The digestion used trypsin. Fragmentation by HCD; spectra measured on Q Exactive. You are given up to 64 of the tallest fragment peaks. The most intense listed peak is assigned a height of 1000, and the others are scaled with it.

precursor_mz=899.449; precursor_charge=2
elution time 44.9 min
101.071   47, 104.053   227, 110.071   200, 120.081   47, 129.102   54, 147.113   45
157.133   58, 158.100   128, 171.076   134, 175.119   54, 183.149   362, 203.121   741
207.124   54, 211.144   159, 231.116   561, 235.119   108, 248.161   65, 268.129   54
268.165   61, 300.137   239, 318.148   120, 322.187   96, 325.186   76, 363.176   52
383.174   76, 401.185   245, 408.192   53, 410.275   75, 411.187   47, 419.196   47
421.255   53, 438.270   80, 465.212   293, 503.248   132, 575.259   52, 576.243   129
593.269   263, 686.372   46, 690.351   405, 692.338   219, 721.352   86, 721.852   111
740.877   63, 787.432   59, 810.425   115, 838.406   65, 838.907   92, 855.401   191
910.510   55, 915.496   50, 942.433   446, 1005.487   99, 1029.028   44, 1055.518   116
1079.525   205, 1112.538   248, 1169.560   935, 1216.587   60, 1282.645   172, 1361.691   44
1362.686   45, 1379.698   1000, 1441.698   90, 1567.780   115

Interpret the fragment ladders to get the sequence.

The precursor's neutral mass is 1796.883 Da, given m/z 899.449 and charge 2+.

y ions read from the C-terminal end; the starting point is water plus a proton (19.018):
y1 147.113: +128.095 = K
y2 248.161: +101.048 = T
y3 408.192: +160.031 = C(+57.02)
y4 465.212: +57.020 = G
y5 593.269: +128.057 = Q
y6 692.338: +99.069 = V
y7 855.401: +163.063 = Y
y8 942.433: +87.032 = S
y9 1055.518: +113.085 = L/I
y10 1112.538: +57.020 = G
y11 1169.560: +57.022 = G
y12 1282.645: +113.085 = L/I
y13 1379.698: +97.053 = P
y15 1567.780: +188.082 = a gap (could be S + T, in either order)
Step from the final y ion to the whole peptide (MH+): 230.11 = a gap (could be M + V, in either order)

b ions, from the N-terminus, starting at a proton (1.007):
b2 231.116: +230.109 = a gap (could be E + T, or M + V, in either order)
b3 318.148: +87.032 = S
b4 419.196: +101.048 = T

These steps get as far as [gap 230.109]STPLGGLSYVQGC[Carbamidomethyl]TK, leaving the gaps open. Mass does not tell L from I, so L stands for either.

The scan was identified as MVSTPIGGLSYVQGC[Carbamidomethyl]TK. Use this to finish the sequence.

MV weighs 230.109, for the gap of 230.109.
The whole peptide comes to 1796.880 Da, against 1796.883 measured.

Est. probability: 99%
Matched peaks: imm Q = 101.07 | imm M = 104.05 | y1-H2O = 129.10 | y1 = 147.11 | PI-CO internal = 183.15 | a2 = 203.12 | PI internal = 211.14 | b2 = 231.12 | y2 = 248.16 | PIG internal = 268.17 | b3-H2O = 300.14 | b3 = 318.15 | PIGG internal = 325.19 | b4-H2O = 401.19 | y3 = 408.19 | b4 = 419.20 | PIGGL internal = 438.27 | y4 = 465.21 | y5-H2O = 575.26 | y5-NH3 = 576.24 | y5 = 593.27 | y13^2+ = 690.35 | y6 = 692.34 | y14^2+ = 740.88 | y7 = 855.40 | y8 = 942.43 | y9 = 1055.52 | y10 = 1112.54 | y11 = 1169.56 | y12 = 1282.65 | y13-H2O = 1361.69 | y13-H2O isotope = 1362.69 | y13 = 1379.70 | y15 = 1567.78